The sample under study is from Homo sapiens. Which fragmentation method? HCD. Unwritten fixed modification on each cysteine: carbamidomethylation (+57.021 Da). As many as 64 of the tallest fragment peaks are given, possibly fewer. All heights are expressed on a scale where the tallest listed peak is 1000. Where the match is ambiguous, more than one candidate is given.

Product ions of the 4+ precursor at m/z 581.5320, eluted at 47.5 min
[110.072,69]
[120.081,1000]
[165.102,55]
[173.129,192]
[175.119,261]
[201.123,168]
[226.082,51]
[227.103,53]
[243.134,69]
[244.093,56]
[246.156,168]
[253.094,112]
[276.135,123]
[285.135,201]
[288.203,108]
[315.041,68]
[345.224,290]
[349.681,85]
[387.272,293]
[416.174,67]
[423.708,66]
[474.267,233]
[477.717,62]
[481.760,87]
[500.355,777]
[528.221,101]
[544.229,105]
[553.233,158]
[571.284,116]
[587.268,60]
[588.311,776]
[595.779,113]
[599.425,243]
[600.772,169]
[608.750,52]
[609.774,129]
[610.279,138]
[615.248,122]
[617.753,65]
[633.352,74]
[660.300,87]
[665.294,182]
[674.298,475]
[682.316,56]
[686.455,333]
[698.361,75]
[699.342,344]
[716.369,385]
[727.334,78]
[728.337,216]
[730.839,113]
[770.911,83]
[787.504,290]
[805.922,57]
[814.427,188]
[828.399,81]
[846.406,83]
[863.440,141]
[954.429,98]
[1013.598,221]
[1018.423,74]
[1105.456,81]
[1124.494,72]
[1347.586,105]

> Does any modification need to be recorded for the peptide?
No, none.

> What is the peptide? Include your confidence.
* FHMKEDTESLEIFQNEVAR (prob. 99%)

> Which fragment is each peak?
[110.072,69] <imm H>
[120.081,1000] <imm F>
[165.102,55] <n/a>
[173.129,192] <internal-SL-CO>
[175.119,261] <y1>
[201.123,168] <internal-SL>
[226.082,51] <internal-NE-H2O>
[227.103,53] <n/a>
[243.134,69] <internal-LE>
[244.093,56] <internal-NE>
[246.156,168] <y2>
[253.094,112] <n/a>
[276.135,123] <internal-FQ>
[285.135,201] <b2>
[288.203,108] <n/a>
[315.041,68] <n/a>
[345.224,290] <y3>
[349.681,85] <y6-H2O++>
[387.272,293] <n/a>
[416.174,67] <b3>
[423.708,66] <y7-NH3++>
[474.267,233] <y4>
[477.717,62] <n/a>
[481.760,87] <n/a>
[500.355,777] <n/a>
[528.221,101] <n/a>
[544.229,105] <b9-H2O++>
[553.233,158] <b9++>
[571.284,116] <y5-NH3>
[587.268,60] <n/a>
[588.311,776] <y5>
[595.779,113] <n/a>
[599.425,243] <n/a>
[600.772,169] <b10-H2O++>
[608.750,52] <n/a>
[609.774,129] <b10++>
[610.279,138] <b10++ iso1>
[615.248,122] <n/a>
[617.753,65] <n/a>
[633.352,74] <n/a>
[660.300,87] <b16+++>
[665.294,182] <b11-H2O++>
[674.298,475] <b11++>
[682.316,56] <n/a>
[686.455,333] <n/a>
[698.361,75] <y6-H2O>
[699.342,344] <y6-NH3>
[716.369,385] <y6>
[727.334,78] <n/a>
[728.337,216] <n/a>
[730.839,113] <b12++>
[770.911,83] <n/a>
[787.504,290] <n/a>
[805.922,57] <n/a>
[814.427,188] <n/a>
[828.399,81] <n/a>
[846.406,83] <y7-NH3>
[863.440,141] <y7>
[954.429,98] <n/a>
[1013.598,221] <n/a>
[1018.423,74] <b8>
[1105.456,81] <b9>
[1124.494,72] <n/a>
[1347.586,105] <b11>

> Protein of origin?
Endoplasmic reticulum resident protein 44 (ERP44, Q9BS26), residues 267 to 285.

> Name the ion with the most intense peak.
The m/z 120.081 peak is imm F, meaning the immonium ion of phenylalanine.